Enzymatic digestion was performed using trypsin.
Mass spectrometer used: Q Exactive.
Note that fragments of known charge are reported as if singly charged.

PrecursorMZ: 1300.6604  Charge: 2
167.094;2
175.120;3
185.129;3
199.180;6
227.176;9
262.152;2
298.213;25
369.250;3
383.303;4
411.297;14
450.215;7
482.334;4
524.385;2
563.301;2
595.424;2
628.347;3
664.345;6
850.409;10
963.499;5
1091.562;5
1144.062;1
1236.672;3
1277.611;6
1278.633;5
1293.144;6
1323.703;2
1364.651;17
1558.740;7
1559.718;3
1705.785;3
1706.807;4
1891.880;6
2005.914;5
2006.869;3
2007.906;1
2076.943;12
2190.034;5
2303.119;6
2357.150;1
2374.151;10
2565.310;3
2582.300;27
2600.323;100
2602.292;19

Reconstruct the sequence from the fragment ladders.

The precursor's neutral mass is 2599.306 Da, given m/z 1300.6604 and charge 2+.

y series, reading in from the C-terminus, initial value water plus a proton (19.018):
y1 175.120: +156.102 = R
y2 262.152: +87.032 = S
y4 450.215: +188.063 = possibly G + M, or S + T
y5 563.301: +113.086 = L/I
y6 664.345: +101.044 = T
y ion 850.409: +186.064 = possibly W, or A + D, or E + G
y ion 963.499: +113.090 = L/I
y ion 1091.562: +128.063 = Q
y ion 1277.611: +186.049 = possibly A + D, or E + G
y ion 1364.651: +87.040 = S
y ion 1558.740: +194.089 = H(+57.02)
y ion 1891.880: +333.140 = possibly F + W
y ion 2005.914: +114.034 = N
y ion 2076.943: +71.029 = A
y ion 2190.034: +113.091 = L/I
y ion 2303.119: +113.085 = L/I
y ion 2374.151: +71.032 = A
Step from the last y ion to MH+: 226.16 = perhaps L/I + L/I

b ladder from the N-terminus, baseline proton = 1.007:
b2 227.176: +226.169 = perhaps L/I + L/I
b3 298.213: +71.037 = A
b4 411.297: +113.084 = L/I
b5 524.385: +113.088 = L/I
b6 595.424: +71.039 = A
b ion 1236.672: +641.248 = a gap, not read here
b ion 1323.703: +87.031 = S

The steps fix {226.169}ALLAN{333.140}H(+57.02)S{186.049}QL{186.064}TL{188.063}SR, where a mass stands for residues that they leave open. Any L could be I.

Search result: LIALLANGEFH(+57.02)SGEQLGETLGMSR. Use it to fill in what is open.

LI weighs 226.168, for the gap of 226.169.
GEF weighs 333.132, for the gap of 333.140.
GE weighs 186.064, for the gap of 186.049.
GE weighs 186.064, for the gap of 186.064.
GM weighs 188.062, for the gap of 188.063.
The whole peptide comes to 2599.306 Da, against 2599.306 measured.

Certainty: 0.90
Assigned peaks:
p	2600.323
b3	298.213
y13	1364.651
b4	411.297
y19	2076.943
y22	2374.151
y8	850.409
b2	227.176
y4	450.215
y14	1558.740
y17	1891.880
y6	664.345
y12	1277.611
a2	199.180
y21	2303.119
y20	2190.034
y9	963.499
y18	2005.914
y10	1091.562
a4	383.303
y1	175.120
int(ALLA)	369.250
y15	1705.785
b11	1236.672
int(IA)	185.129
b12	1323.703
y5	563.301
y2	262.152
b5	524.385
b6	595.424
y22-17	2357.150